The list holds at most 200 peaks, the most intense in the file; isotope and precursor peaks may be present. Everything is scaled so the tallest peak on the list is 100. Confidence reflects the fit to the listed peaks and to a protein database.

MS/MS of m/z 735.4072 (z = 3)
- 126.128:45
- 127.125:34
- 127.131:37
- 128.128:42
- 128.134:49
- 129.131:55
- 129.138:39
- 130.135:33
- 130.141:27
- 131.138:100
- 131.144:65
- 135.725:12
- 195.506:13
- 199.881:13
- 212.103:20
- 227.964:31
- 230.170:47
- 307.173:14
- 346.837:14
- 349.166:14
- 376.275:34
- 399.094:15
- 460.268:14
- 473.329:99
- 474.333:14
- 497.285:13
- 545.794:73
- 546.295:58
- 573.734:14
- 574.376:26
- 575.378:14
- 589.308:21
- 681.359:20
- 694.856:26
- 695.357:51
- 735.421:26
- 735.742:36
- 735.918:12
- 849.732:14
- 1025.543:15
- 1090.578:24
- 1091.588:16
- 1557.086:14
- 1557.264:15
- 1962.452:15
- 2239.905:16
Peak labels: 376.275 -> y1 +K(tmt), 473.329 -> y2 +P, 574.376 -> y3 +T, 1090.578 -> b6, 545.794 -> b6²⁺, 589.308 -> b7²⁺ +S, 694.856 -> b9²⁺ +PN, 212.103 -> internal PN, 230.170 -> intact tag, 126.128 -> tag reporter, 127.125 -> tag reporter, 127.131 -> tag reporter, 128.128 -> tag reporter, 128.134 -> tag reporter, 129.131 -> tag reporter, 129.138 -> tag reporter, 130.135 -> tag reporter, 130.141 -> tag reporter, 131.138 -> tag reporter, 131.144 -> tag reporter, 474.333 -> y2+i, 546.295 -> b6²⁺+i, 575.378 -> y3+i, 1091.588 -> b6+i
Candidate: (tmt)-DK(tmt)SEGDSPNIETPK(tmt)
Confidence: fairly confident
Molecular formula: C86[13C]12H161N20[15N]3O33; Calculated monoisotopic mass: 2203.1941 Da; Precursor mass error: +2.6 ppm; Bonds covered: 6 of 13; Neutral mass: 2203.200 Da

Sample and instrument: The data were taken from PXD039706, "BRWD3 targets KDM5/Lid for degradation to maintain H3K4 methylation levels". Organism of origin: Drosophila melanogaster. Digested with trypsin. The mass spectrometer used was Orbitrap Fusion, with HCD as the fragmentation method.